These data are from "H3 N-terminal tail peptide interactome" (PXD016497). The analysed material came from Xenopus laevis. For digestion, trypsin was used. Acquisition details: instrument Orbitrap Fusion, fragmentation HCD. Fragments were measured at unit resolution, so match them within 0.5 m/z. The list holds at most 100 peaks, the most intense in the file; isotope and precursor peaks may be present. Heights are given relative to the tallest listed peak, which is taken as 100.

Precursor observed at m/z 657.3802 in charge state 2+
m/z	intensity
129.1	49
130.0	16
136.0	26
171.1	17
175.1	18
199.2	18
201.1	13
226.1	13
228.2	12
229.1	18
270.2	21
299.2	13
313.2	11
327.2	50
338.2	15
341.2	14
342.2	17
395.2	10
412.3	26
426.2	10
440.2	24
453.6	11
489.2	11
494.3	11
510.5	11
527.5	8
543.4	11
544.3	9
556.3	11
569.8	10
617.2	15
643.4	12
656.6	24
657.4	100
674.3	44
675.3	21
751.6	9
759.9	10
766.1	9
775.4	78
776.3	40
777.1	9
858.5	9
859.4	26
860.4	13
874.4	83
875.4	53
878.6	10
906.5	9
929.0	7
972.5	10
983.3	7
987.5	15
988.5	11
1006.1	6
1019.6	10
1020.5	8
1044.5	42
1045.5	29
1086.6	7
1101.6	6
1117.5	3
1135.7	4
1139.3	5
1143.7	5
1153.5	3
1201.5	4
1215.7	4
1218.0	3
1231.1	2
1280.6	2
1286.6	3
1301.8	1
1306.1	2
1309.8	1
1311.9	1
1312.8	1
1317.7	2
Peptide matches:
1) GLVGIVTGGASGLGR	very strong, 99%
PTMs: none; Calculated mass: 1312.7463 Da; Share of listed intensity explained: 49%; Measured neutral mass: 1312.746 Da; Stretches of unproven order: G1-L2, G9-A10, S11-G14
Annotation:
ion	m/z
y10	874.4
y9	775.4
y10 iso1	875.4
b4	327.2
y8	674.3
y12	1044.5
y9 iso1	776.3
y12 iso1	1045.5
a5	412.3
b5	440.2
b3	270.2
y8 iso1	675.3
y1	175.1
b2	171.1
y7	617.2
y11	987.5
a4	299.2
y5	489.2
y11 iso1	988.5
y11 2+	494.3
y13	1143.7